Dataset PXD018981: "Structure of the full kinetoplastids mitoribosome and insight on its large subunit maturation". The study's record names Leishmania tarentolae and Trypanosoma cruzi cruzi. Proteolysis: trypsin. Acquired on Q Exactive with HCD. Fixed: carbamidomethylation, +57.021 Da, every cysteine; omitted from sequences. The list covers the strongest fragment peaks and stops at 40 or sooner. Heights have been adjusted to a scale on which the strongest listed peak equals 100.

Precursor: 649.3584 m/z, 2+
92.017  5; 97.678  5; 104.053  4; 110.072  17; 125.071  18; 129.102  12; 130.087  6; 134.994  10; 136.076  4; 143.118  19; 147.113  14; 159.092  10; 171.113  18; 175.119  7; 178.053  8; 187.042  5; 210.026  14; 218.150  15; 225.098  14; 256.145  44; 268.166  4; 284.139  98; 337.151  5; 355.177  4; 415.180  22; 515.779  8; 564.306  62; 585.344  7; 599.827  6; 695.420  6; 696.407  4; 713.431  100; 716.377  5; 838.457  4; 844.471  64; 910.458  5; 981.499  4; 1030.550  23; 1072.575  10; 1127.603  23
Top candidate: VAPWMPLREAK
Confidence: 99%
PTMs: none | Formula: C60H96N16O14S | Calculated monoisotopic mass: 1296.7013 Da | Precursor mass error: +0.8 ppm | Share of listed intensity explained: 79% | Bond coverage: 7 of 10 | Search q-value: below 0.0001 | Taxon: Leishmania tarentolae | Precursor neutral mass: 1296.702 Da | Order not shown by the fragments: P6-E9
Assigned peaks: 104.05 is immonium M | 129.10 is y(1)-H2O+ | 130.09 is y(1)-NH3+ | 143.12 is a(2)+ | 147.11 is y(1)+ | 159.09 is immonium W | 171.11 is b(2)+ | 218.15 is y(2)+ | 256.15 is internal PW-CO | 268.17 is b(3)+ | 284.14 is internal PW | 355.18 is internal APW | 415.18 is internal PWM | 515.78 is y(8)++ | 564.31 is y(9)++ | 599.83 is y(10)++ | 695.42 is y(6)-H2O+ | 696.41 is y(6)-NH3+ | 713.43 is y(6)+ | 844.47 is y(7)+ | 1030.55 is y(8)+ | 1127.60 is y(9)+